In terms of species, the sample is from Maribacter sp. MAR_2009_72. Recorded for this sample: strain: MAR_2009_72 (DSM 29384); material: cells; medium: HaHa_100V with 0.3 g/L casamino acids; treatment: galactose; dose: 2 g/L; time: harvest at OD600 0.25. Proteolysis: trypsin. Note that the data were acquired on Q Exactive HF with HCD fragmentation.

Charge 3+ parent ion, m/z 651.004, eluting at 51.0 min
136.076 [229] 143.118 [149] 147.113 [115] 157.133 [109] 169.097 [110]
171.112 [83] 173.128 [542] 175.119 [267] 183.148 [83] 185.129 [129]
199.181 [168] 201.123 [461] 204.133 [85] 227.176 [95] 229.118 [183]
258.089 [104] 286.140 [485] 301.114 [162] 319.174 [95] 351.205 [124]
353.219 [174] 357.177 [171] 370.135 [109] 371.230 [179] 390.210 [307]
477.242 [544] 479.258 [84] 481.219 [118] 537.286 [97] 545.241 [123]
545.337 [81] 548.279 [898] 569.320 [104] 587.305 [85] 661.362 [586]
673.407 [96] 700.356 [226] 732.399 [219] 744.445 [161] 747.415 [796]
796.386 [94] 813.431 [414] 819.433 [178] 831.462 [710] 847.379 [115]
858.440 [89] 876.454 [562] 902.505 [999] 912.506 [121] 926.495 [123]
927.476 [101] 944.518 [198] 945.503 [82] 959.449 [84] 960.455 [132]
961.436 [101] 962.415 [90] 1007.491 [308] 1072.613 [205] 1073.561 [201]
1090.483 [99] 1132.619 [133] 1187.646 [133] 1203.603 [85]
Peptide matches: {"TVLSNSGTAIMGSAIASGSAR": "99%"}
Protein: Cell division protein FtsZ (ftsZ, A0A223V6X1)
Measured neutral mass: 1949.990 Da
Residues the ladder does not order: T1-V2, L3-I10, G18-A20
Identified fragments: 173.128 a2 | 175.119 y1 | 201.123 b2 | 390.210 y4 | 477.242 y5 | 548.279 y6 | 587.305 y13-H2O++ | 661.362 y7 | 732.399 y8 | 819.433 y9 | 858.440 y10-H2O | 876.454 y10 | 926.495 b10-H2O | 927.476 b10-NH3 | 1007.491 y11
Further peaks fit a co-eluting peptide: IDGIASAQILGSR, charge 2, m/z 650.86; its peaks: 229.118 b2 | 286.140 b3 | 319.174 y3 | 545.337 y5 | 902.505 y9 | 1072.613 y11 | 1187.646 y12